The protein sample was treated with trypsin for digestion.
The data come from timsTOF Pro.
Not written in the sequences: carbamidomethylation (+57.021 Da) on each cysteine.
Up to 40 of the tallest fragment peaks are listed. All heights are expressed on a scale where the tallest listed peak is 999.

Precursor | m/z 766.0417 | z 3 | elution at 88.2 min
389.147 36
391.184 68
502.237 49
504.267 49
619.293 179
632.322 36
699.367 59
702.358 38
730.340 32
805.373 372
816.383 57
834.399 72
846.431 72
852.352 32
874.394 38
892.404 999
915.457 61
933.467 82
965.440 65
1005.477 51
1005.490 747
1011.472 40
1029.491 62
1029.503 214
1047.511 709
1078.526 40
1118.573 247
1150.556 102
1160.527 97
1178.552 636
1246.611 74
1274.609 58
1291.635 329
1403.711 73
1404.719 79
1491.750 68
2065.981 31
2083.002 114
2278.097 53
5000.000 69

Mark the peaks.
391.184 = y3 +DEK | 504.267 = y4 +I | 619.293 = y5 +D | 805.373 = y6 +W | 892.404 = y7 +S | 1005.490 = y8 +I | 1118.573 = y9 +L | 2083.002 = y17 | 699.367 = b6 | 846.431 = b7 +F | 1178.552 = b10 +ANM[Oxidation] | 1291.635 = b11 +L | 1404.719 = b12 +I | 1491.750 = b13 +S | 874.394 = y7-H2O | 2065.981 = y17-NH3 | 1274.609 = b11-NH3 | 1150.556 = a10 | 389.147 = int. SWD

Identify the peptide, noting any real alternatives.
{"NVLKDEFANM[Oxidation]LISWDIDEK": "99%"}

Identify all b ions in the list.
b6, b7, b10, b11, b12 and b13.